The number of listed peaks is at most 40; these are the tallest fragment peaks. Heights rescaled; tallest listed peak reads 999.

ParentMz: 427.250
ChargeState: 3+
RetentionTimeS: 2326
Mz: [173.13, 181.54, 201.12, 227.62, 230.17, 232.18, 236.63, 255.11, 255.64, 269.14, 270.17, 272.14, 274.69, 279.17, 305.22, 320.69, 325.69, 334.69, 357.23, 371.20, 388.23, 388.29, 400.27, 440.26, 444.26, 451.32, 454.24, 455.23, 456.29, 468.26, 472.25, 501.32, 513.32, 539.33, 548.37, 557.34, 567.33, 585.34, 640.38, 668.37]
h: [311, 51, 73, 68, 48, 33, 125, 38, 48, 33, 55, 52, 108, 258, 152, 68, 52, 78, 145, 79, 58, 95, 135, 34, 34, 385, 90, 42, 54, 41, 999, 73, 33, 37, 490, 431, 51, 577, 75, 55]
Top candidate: TVRDLM[+15.9949]PK[+304.2071] - firm, 99%
Elemental formula: C49[13C]7H99N13[15N]2O16S
Calculated monoisotopic mass: 1278.7290 Da
Intensity explained: 75%
Bonds covered: 6 of 7
Measured neutral mass: 1278.728 Da
Residues the ladder does not order: T1-V2
Assigned peaks:
mz,ion
173.13,a2
201.12,b2
227.62,b4-H2O^2
236.63,b4^2
272.14,internal RD
274.69,y2^2
305.22,cleaved tag
357.23,b3
371.20,internal VRD
444.26,a4
451.32,y1
454.24,b4-H2O
455.23,b4-NH3
472.25,b4
548.37,y2
557.34,a5
567.33,b5-H2O
585.34,b5
668.37,b6-CH4SO

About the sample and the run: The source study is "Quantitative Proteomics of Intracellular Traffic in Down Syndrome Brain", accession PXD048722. In terms of species, the sample is from Mus musculus. Cortex synaptic (Triton-insoluble) fraction; urea/thiourea extraction, barocycler trypsin digestion, TMTpro 16plex labelling, high-pH reversed-phase fractionation with concatenation; nanoLC C18 on Orbitrap Eclipse with FAIMS (CV -45/-60/-75), HCD MS2. The sample: strain: Ts65Dn x B6C3F1 offspring; material: cerebral cortex synaptic fraction; extract: Triton-insoluble synaptic fraction. Digestion enzyme: trypsin.